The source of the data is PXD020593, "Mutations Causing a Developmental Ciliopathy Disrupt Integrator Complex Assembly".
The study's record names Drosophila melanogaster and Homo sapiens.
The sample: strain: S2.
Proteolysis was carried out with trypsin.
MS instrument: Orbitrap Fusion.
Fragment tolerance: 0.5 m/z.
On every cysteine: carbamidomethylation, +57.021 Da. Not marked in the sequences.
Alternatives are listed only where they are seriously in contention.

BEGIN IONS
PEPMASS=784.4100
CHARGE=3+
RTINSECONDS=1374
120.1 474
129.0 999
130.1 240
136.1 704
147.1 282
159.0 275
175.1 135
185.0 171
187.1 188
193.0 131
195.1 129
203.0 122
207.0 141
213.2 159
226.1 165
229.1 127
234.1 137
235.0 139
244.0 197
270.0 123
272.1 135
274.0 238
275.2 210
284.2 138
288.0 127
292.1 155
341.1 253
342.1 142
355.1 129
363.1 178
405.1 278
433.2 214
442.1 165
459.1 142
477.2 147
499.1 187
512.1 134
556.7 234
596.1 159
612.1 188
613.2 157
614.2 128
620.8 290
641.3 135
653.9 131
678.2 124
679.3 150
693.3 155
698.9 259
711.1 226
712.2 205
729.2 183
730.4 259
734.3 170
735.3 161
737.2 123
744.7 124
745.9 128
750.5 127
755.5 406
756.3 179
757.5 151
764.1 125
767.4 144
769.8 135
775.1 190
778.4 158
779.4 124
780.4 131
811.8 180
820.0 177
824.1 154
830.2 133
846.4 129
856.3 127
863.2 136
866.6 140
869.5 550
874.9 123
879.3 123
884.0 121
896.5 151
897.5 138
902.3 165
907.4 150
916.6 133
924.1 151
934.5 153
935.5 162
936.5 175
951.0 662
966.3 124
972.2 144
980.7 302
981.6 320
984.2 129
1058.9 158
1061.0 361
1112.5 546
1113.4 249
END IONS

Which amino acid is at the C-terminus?
Lysine, written K.

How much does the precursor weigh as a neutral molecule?
With 1.00728 as the proton mass, (m/z − 1.00728) × 3 = 2350.208 Da.

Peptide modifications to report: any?
No, there is none to report.

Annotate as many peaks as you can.
* 129.0 = y1-H2O
* 136.1 = imm(Y)
* 147.1 = y1
* 433.2 = b4-H2O
* 698.9 = y13++
* 729.2 = b6 or y6
* 755.5 = y14++
* 869.5 = y16++
* 951.0 = y17++
* 1061.0 = y19++
* 1112.5 = y10
* 1113.4 = y10 isotope

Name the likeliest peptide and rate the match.
ETGYYDILGVKPNATPDELKK
Confidence: 99%
Close rivals: none found

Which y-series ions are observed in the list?
y1, y10, y13, y14, y16, y17 and y19.

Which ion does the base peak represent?
mz=129.0; ion=y1-H2O; description=the last residue (K), charge 1+ after loss of water

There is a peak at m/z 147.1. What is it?
The peak at m/z 147.1 comes from y1, that is, the last residue (K), charge 1+.

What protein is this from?
DnaJ-like-2, isoform A (Droj2, Q9VFV9, Drosophila melanogaster), residues 4 to 24.